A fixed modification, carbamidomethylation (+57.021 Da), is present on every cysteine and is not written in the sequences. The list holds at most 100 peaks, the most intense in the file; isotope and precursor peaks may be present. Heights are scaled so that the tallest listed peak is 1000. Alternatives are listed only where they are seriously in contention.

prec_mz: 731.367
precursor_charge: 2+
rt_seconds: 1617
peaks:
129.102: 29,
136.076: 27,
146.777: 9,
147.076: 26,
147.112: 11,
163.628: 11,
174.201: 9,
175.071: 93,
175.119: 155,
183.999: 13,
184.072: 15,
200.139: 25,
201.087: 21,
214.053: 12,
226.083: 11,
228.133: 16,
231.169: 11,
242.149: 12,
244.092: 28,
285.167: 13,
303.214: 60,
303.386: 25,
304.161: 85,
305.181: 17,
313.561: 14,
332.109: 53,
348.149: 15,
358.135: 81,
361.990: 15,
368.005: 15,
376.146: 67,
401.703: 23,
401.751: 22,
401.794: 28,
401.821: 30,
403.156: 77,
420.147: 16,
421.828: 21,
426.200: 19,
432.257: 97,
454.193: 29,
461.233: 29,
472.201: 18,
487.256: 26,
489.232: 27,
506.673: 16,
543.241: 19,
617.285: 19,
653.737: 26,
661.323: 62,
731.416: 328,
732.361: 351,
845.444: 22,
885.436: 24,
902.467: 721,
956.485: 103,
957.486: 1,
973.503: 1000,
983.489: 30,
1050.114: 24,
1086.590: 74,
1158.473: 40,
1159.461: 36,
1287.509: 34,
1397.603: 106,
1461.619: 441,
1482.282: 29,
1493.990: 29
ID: SSSNIAGIANDEKR [99%]
Matched intensity: 56%
Assignments: 147.076: a2; 175.071: b2; 175.119: y1; 200.139: int. NI-CO; 228.133: int. NI; 242.149: int. IAG; 244.092: b3-H2O; 303.214: y2; 348.149: a4; 358.135: b4-H2O; 376.146: b4; 432.257: y3; 461.233: a5; 472.201: b5-NH3; 487.256: y9 2+; 489.232: b5; 543.241: b6-NH3; 617.285: b7; 661.323: y5; 845.444: y7; 885.436: y8-NH3; 902.467: y8; 956.485: y9-NH3; 957.486: y9-NH3 iso1; 973.503: y9; 1086.590: y10

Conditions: Organism of origin: Schistosoma mansoni. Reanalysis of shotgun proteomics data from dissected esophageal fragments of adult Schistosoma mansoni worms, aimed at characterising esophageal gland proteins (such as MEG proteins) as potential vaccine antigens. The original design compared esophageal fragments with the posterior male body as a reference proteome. Experimental condition: material: esophageal fragment of adult worm; time: adult, 45 days after mouse infection. The peptides result from digestion with trypsin. Recorded on Q Exactive HF.